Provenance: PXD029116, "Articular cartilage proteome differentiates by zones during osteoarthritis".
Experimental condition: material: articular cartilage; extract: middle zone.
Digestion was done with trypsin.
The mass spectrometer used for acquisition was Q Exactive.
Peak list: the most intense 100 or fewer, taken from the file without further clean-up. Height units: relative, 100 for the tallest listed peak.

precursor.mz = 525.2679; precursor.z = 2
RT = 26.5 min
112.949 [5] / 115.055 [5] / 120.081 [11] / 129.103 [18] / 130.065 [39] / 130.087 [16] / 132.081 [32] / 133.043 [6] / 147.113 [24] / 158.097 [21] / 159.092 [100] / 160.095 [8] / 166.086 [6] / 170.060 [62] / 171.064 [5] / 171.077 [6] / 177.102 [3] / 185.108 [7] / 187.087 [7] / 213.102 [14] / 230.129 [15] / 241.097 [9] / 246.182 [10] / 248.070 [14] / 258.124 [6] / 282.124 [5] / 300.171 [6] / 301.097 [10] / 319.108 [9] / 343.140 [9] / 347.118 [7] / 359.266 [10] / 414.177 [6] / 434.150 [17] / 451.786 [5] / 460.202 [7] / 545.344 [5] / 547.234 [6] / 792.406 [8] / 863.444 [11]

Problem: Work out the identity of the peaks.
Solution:
ion	m/z
y1 +K	147.113
y2 +V	246.182
y3 +L	359.266
y4 +W	545.344
y6 +SC[Carbamidomethyl]	792.406
y7 +A	863.444
b2 +WA	258.124
y1-H2O	129.103
y1-NH3	130.087
a2	230.129
ASC[Carbamidomethyl]-H2O internal	301.097
ASC[Carbamidomethyl] internal	319.108
SC[Carbamidomethyl]W internal	434.150
C[Carbamidomethyl]WL internal	460.202
SC[Carbamidomethyl]WL internal	547.234
immonium C(cam)	133.043
immonium W	159.092
immonium W isotope	160.095

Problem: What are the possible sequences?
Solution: WASC[Carbamidomethyl]WLVK
Assignment confidence: almost certain
Not ruled out: nothing close

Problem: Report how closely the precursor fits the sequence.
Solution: Theory gives m/z 525.2655; the error is then +4.6 ppm.